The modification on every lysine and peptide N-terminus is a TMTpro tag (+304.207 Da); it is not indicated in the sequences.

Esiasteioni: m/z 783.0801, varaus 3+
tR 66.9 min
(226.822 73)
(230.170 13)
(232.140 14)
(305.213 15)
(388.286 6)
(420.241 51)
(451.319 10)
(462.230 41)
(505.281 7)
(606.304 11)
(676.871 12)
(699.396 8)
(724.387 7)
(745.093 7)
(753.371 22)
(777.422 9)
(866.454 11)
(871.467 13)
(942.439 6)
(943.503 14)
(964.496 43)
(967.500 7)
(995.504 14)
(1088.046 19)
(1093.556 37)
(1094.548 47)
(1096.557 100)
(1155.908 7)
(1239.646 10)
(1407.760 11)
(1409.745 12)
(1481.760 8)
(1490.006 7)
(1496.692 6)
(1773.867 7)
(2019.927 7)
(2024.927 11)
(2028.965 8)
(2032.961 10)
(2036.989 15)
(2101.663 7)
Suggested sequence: N[+0.9840]GEFIEITEKDTEGR (confidence 99%)
Mods: deamidation on N1
Theoretical neutral mass: 2346.2200 Da
Bond coverage: 9 of 14
Precursor neutral mass: 2346.218 Da
Residues the ladder does not order: G2-E3, T8-E9, K10-D11, T12-E13, G14-R15
Fragment matches:
- 232.140: y2+
- 305.213: tag ion
- 420.241: b1+
- 462.230: y4+
- 505.281: y6++
- 606.304: b3+
- 676.871: y9++
- 753.371: b4+
- 866.454: b5+
- 871.467: y12++
- 943.503: b11++
- 964.496: y14++
- 967.500: a6+
- 995.504: b6+
- 1239.646: y8+
- 1481.760: y10+

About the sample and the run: Proteolysis: trypsin. Data were collected on Orbitrap Fusion Lumos.